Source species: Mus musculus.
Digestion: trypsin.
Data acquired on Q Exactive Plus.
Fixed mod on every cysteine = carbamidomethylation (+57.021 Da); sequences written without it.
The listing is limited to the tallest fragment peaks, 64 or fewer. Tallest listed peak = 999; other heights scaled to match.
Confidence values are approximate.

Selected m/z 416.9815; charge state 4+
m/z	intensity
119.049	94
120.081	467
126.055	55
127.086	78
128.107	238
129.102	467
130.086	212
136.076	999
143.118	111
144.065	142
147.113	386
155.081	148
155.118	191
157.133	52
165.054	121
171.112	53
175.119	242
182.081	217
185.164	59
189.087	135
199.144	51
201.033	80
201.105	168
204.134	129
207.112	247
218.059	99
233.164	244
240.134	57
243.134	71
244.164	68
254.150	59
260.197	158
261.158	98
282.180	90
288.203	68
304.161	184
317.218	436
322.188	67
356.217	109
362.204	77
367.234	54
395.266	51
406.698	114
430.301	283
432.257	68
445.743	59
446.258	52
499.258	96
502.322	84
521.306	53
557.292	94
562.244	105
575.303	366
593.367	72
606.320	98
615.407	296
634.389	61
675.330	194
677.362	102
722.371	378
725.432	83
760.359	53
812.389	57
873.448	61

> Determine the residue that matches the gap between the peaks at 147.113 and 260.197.
The observed gap, 113.084, agrees with the residue mass of leucine or isoleucine (L/I), 113.084.

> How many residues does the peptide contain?
15 residues in total.

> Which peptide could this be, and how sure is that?
MKDKGEIAQAYIGLK (99%)

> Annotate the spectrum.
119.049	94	unknown
120.081	467	unknown
126.055	55	unknown
127.086	78	unknown
128.107	238	unknown
129.102	467	y1-H2O
130.086	212	y1-NH3
136.076	999	immonium Y
143.118	111	unknown
144.065	142	unknown
147.113	386	y1
155.081	148	unknown
155.118	191	unknown
157.133	52	unknown
165.054	121	unknown
171.112	53	unknown
175.119	242	unknown
182.081	217	unknown
185.164	59	unknown
189.087	135	unknown
199.144	51	unknown
201.033	80	unknown
201.105	168	unknown
204.134	129	unknown
207.112	247	unknown
218.059	99	unknown
233.164	244	unknown
240.134	57	unknown
243.134	71	unknown
244.164	68	unknown
254.150	59	unknown
260.197	158	y2
261.158	98	unknown
282.180	90	unknown
288.203	68	unknown
304.161	184	unknown
317.218	436	y3
322.188	67	unknown
356.217	109	unknown
362.204	77	unknown
367.234	54	unknown
395.266	51	unknown
406.698	114	unknown
430.301	283	y4
432.257	68	unknown
445.743	59	unknown
446.258	52	unknown
499.258	96	unknown
502.322	84	unknown
521.306	53	unknown
557.292	94	unknown
562.244	105	unknown
575.303	366	unknown
593.367	72	y5
606.320	98	unknown
615.407	296	unknown
634.389	61	unknown
675.330	194	unknown
677.362	102	unknown
722.371	378	unknown
725.432	83	unknown
760.359	53	unknown
812.389	57	unknown
873.448	61	b8

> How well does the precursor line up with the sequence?
Calculated m/z 416.9815 implies an error of +0.1 ppm.